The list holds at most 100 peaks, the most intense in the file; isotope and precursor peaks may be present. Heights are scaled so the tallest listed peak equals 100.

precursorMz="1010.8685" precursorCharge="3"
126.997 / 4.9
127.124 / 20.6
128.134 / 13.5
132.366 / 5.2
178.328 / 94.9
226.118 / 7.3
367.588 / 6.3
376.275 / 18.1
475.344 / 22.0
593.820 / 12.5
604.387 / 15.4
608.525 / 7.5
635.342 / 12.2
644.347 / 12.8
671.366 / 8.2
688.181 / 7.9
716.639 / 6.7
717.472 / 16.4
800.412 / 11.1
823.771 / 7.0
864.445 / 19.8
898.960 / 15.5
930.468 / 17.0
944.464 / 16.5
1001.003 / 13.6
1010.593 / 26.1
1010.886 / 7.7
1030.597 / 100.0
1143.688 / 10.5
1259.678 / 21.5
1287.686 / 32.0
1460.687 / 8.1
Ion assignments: 376.275 = y1, 475.344 = y2, 604.387 = y3, 717.472 = y4, 1030.597 = y7, 1143.688 = y8, 593.820 = b10^2+, 1287.686 = b11, 644.347 = b11^2+, 800.412 = b14^2+, 864.445 = b15^2+, 944.464 = b16^2+, 1001.003 = b17^2+, 635.342 = b11-H2O^2+, 226.118 = internal-PQ, 127.124 = reporter, 128.134 = reporter
Leading candidate: (+229.16)-VRPSTGNSASTPQSQC(+57.02)LPSEIEVK(+229.16) - 0.90
Mods: a TMT 6/10/11-plex tag on the N-terminus, carbamidomethylation on C16 and a TMT 6/10/11-plex tag on K24
Chemical formula: C122[13C]8H218N34[15N]2O44S
Calculated mass: 3029.5857 Da
Mass error: -0.7 ppm
Matched intensity: 59%
Bonds covered: 10 of 23
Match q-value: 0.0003
Source protein: Anaphase-promoting complex subunit 7 (ANAPC7, Q9UJX3)
Order not fixed by the main ion series: V1-S10, P12-S14, P18-E20

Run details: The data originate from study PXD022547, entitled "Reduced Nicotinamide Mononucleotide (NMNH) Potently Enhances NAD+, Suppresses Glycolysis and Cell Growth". The sample derives from Homo sapiens. The proteins were cleaved with trypsin. Instrument: Orbitrap Fusion Lumos, HCD.